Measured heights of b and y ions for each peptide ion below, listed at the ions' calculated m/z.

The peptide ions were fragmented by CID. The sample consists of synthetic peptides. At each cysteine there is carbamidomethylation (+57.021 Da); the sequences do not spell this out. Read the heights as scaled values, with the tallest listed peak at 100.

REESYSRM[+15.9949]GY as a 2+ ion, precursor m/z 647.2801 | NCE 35
286.151 <20> <b2>
415.194 <80> <b3>
454.715 <100> <b7++>
556.743 <40> <b9++>
629.271 <20> <y5>
665.289 <40> <b5>
752.321 <20> <b6>
879.367 <60> <y7>

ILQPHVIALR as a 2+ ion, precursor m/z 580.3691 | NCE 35
175.119 <1> <y1>
227.175 <9> <b2>
355.234 <23> <b3>
359.240 <5> <y3>
403.256 <16> <y7++>
467.285 <11> <y8++>
472.324 <8> <y4>
523.827 <11> <y9++>
571.393 <21> <y5>
688.414 <5> <b6>
708.452 <5> <y6>
801.498 <2> <b7>
805.504 <100> <y7>
933.563 <10> <y8>
985.619 <3> <b9>

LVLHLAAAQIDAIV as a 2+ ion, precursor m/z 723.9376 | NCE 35
231.170 <2> <y2>
359.734 <5> <b7++>
459.282 <7> <b9++>
515.824 <2> <b10++>
530.318 <5> <y5>
573.338 <16> <b11++>
576.387 <1> <b5>
608.856 <100> <b12++>
617.861 <2> <y12++>
647.424 <4> <b6>
658.377 <7> <y6>
665.398 <90> <b13++>
667.396 <3> <y13++>
789.498 <8> <b8>
800.451 <1> <y8>
917.557 <11> <b9>
1030.641 <8> <b10>
1145.668 <3> <b11>
1216.705 <19> <b12>

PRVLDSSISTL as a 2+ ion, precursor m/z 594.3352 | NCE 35
233.150 <19> <y2>
254.161 <5> <b2>
320.182 <14> <y3>
353.230 <2> <b3>
433.266 <3> <y4>
434.748 <9> <b8++>
466.314 <10> <b4>
478.264 <12> <b9++>
520.298 <53> <y5>
528.788 <29> <b10++>
581.341 <24> <b5>
607.330 <3> <y6>
668.373 <9> <b6>
722.357 <2> <y7>
755.405 <16> <b7>
868.489 <100> <b8>
934.509 <2> <y9>
955.521 <36> <b9>
1056.568 <7> <b10>

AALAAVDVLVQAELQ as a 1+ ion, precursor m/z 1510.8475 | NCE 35
497.308 <1> <b6>
612.335 <4> <b7>
711.404 <12> <b8>
800.451 <1> <y7>
824.488 <33> <b9>
923.556 <44> <b10>
1014.547 <1> <y9>
1051.615 <25> <b11>
1122.652 <60> <b12>
1251.694 <100> <b13>
1364.778 <95> <b14>

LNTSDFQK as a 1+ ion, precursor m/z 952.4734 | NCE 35
275.171 <4> <y2>
329.182 <4> <b3>
416.214 <3> <b4>
422.240 <91> <y3>
531.241 <16> <b5>
537.267 <29> <y4>
624.299 <47> <y5>
678.309 <28> <b6>
725.346 <100> <y6>
806.368 <43> <b7>
839.389 <20> <y7>

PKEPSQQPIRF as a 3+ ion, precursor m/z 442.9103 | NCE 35
166.086 <2> <y1>
226.155 <4> <b2>
266.666 <17> <y4++>
270.145 <2> <b5++>
322.187 <15> <y2>
334.174 <13> <b6++>
355.198 <4> <b3>
394.724 <8> <y6++>
398.203 <38> <b7++>
435.271 <4> <y3>
486.767 <5> <y8++>
532.324 <100> <y4>
539.282 <3> <b5>
551.288 <4> <y9++>
581.322 <2> <b10++>
615.336 <6> <y10++>
660.383 <16> <y5>
667.341 <5> <b6>
795.400 <4> <b7>